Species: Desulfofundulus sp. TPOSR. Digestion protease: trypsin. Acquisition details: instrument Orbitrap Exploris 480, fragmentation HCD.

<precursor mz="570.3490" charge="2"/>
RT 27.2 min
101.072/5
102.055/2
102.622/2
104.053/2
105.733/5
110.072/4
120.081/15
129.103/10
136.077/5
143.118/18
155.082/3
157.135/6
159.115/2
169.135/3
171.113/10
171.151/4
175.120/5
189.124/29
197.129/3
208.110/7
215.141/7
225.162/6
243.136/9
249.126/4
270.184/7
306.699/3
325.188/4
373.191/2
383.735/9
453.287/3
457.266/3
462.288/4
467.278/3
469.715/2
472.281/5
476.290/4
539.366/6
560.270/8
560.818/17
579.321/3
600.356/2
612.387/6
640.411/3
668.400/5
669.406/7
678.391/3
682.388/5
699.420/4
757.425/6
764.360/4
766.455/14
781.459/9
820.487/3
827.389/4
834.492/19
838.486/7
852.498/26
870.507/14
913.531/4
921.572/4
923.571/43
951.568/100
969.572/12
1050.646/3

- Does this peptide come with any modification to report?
  No, none.

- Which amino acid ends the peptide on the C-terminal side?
  Residue: alanine (A).

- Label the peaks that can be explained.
  189.124,y2 +VA
472.281,y5 +PSV
757.425,y7 +RE
870.507,y8 +L
969.572,y9 +V
171.113,b2 +GI
270.184,b3 +V
539.366,b5 +LR
668.400,b6 +E
852.498,b8 +PS
951.568,b9 +V
476.290,b9++
1050.646,b10 +V
834.492,b8-H2O
467.278,b9-H2O++
143.118,a2
923.571,a9
102.055,Imm-E

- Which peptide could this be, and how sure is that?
  GIVLREPSVVA (prob. 90%)

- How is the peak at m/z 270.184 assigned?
  m/z 270.184, ion b3, the first 3 residues (GIV), charge 1+.

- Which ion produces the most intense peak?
  m/z: 951.568 | Ion: b9 | Description: the first 9 residues (GIVLREPSV), charge 1+